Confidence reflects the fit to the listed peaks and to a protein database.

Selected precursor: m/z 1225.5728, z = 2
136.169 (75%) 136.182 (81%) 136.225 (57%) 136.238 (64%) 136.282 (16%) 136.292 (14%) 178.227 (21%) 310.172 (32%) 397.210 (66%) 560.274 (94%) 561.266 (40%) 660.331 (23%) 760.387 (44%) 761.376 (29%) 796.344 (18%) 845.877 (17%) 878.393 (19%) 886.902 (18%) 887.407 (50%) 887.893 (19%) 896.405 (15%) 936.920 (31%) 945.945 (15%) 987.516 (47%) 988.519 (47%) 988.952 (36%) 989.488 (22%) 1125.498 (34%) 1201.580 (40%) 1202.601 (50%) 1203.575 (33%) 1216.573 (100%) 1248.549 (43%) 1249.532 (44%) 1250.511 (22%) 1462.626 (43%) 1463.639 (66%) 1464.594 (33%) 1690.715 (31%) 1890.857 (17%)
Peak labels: 310.172 -> y2, 397.210 -> y3, 560.274 -> y4, 760.387 -> y6, 796.344 -> b15++, 845.877 -> b16++, 887.407 -> b17-H2O++, 887.893 -> b17-NH3++, 896.405 -> b17++, 936.920 -> b18-H2O++, 945.945 -> b18++, 988.952 -> y17++, 1125.498 -> y20++, 1202.601 -> y10, 1216.573 -> precursor-H2O++, 1248.549 -> b12, 1462.626 -> b14, 1463.639 -> b14 iso1, 1690.715 -> b16, 1890.857 -> b18
Candidate: SISGESGERTEDVDQ[+0.9840]VTVYSYK
Probability correct: 0.40
Measured neutral mass: 2449.131 Da

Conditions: Proteins were cut into peptides with trypsin. Spectra were acquired by HCD fragmentation; the instrument was Orbitrap Fusion Lumos.